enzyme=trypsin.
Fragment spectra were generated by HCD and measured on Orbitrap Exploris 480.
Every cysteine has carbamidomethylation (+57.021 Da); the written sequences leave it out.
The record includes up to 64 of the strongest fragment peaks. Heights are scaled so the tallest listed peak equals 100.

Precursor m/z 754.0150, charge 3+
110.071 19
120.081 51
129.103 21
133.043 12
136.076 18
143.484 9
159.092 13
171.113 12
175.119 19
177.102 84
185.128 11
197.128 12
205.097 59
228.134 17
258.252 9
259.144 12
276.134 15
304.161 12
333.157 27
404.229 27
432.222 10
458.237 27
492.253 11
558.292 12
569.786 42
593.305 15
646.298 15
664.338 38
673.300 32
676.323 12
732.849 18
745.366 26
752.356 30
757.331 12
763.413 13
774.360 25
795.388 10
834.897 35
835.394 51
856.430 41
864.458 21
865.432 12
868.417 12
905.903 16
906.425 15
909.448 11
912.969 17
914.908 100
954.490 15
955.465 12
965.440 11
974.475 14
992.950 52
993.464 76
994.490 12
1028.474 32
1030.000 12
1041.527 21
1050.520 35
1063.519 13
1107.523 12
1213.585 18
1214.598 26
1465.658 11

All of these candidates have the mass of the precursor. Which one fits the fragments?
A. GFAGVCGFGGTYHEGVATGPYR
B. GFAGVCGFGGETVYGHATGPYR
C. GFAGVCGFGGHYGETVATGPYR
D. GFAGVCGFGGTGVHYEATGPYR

C: GFAGVCGFGGHYGETVATGPYR.

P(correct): 99%
Explained peaks:
110.071 Imm-H
120.081 Imm-F
133.043 Imm-C(cam)
136.076 Imm-Y
171.113 internal VA
175.119 y1
177.102 a2
205.097 b2
228.134 internal AGV
276.134 b3
333.157 b4
404.229 a5
432.222 b5
492.253 y4
593.305 y5
664.338 y6
732.849 y14²⁺
763.413 y7
834.897 y16²⁺
835.394 y16²⁺ M+1
864.458 y8
905.903 y17-H2O²⁺
914.908 y17²⁺
992.950 y19²⁺
1028.474 y20²⁺
1050.520 y10
1213.585 y11
1214.598 y11 M+1